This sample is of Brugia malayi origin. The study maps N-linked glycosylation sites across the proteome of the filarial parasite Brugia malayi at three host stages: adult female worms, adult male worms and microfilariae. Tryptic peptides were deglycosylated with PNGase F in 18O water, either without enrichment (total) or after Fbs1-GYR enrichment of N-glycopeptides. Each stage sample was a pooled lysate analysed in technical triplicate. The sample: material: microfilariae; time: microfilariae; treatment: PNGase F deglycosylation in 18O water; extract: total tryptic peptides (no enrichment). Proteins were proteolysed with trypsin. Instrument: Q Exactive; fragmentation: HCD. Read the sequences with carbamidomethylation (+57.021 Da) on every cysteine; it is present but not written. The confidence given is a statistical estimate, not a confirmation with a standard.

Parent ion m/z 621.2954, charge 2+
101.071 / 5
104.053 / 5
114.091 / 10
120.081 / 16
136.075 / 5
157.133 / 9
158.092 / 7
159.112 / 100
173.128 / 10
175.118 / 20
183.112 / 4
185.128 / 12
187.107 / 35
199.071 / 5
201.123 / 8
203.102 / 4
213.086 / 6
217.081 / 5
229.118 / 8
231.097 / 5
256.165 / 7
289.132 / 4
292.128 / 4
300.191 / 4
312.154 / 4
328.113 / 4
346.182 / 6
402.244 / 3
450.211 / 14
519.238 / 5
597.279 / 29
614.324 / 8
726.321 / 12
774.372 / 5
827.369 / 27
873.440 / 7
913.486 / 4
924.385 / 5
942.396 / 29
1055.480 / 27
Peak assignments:
159.11 a2
187.11 b2
597.28 y5
942.40 y8
827.37 y7
1055.48 y9
175.12 y1
120.08 imm. F
450.21 y4
726.32 y6
229.12 LD internal
201.12 LD-CO internal
158.09 y1-NH3
213.09 TE-H2O internal
199.07 DT-H2O internal
104.05 imm. M
774.37 b7-H2O
217.08 DT internal
519.24 y9-H2O 2+
231.10 TE internal
924.39 y8-H2O
289.13 y2-NH3
292.13 FGS internal
203.10 TE-CO internal
300.19 b3
Top candidate: SVLDTEFGSMR
Chance of being right: 0.99
Alternative assignments: none found
Modified residues: none
Theoretical neutral mass: 1240.5758 Da
Mass error: +0.4 ppm
Matched intensity: 79%
Observed mass: 1240.576 Da
Order not shown by the fragments: S1-V2, G8-M10